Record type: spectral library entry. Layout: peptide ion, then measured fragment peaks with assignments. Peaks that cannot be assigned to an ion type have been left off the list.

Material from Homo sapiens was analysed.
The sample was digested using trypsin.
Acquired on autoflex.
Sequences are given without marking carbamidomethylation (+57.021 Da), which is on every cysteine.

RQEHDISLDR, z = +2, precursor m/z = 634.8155
414.202   29 b3
433.707   38 b7^2
492.735   32 y8^2
547.760   66 b9^2
603.337   96 y5
625.821   33 precursor-H2O^2
626.303   83 precursor-NH3^2
666.291   100 b5
855.425   64 y7
1094.509   29 b9
Confidence: 99%

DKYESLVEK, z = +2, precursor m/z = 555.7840
258.143   15 y2-H2O
375.225   20 y3
407.193   23 b3
434.227   9 y7^2
536.236   12 b4
546.778   9 precursor-H2O^2
575.337   43 y5
704.382   46 y6
736.347   10 b6
835.423   26 b7
867.446   100 y7
Confidence: 99%

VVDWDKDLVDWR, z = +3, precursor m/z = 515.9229
302.113   19 int. DW
344.175   16 y2-NH3
361.195   100 y2
476.226   20 y3
575.293   14 y4
616.809   28 y9^2
617.305   28 y9^2 M+1
674.318   83 y10^2
688.382   10 y5
723.853   37 y11^2
725.361   22 b6-H2O
803.403   61 y6
858.400   11 b7
931.500   11 y7
Confidence: 99%